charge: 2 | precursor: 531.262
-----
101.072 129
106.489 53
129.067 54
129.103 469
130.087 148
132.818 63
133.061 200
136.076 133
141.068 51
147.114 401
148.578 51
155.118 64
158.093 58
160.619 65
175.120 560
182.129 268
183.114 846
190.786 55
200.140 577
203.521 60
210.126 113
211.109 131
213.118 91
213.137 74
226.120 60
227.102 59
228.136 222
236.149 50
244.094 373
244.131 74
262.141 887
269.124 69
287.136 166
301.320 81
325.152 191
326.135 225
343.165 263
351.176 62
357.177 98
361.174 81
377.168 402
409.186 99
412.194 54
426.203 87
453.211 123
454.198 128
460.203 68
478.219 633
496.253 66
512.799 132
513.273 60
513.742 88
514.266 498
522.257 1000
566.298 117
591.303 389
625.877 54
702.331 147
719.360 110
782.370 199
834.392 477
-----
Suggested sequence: QVDQLTN[Deamidated]DK
Posterior probability: 99%
Mods: deamidation on N7
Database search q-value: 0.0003
Protein: Vimentin (VIM, P08670)
Location: 160-168
Observed mass: 1060.509 Da
Order not shown by the fragments: Q1-V2
Explained peaks:
101.072 → a1
129.103 → y1-18
130.087 → y1-17
147.114 → y1
200.140 → a2
210.126 → b2-18
211.109 → b2-17
228.136 → b2
244.094 → internal-DQ
244.131 → y2-18
262.141 → y2
325.152 → b3-18
326.135 → b3-17
343.165 → b3
351.176 → y6-18(2+)
357.177 → internal-DQL
377.168 → y3
409.186 → y7-17(2+)
453.211 → b4-18
454.198 → b4-17
460.203 → y4-18
478.219 → y4
522.257 → prec-18(2+)
566.298 → b5-18
591.303 → y5
702.331 → y6-17
719.360 → y6
782.370 → b7-18
834.392 → y7

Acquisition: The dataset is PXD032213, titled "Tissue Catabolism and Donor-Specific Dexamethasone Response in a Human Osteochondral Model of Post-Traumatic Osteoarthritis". Sample source (organism): Homo sapiens. For digestion, trypsin was used. MS2 spectra: HCD, acquired on Q Exactive HF-X.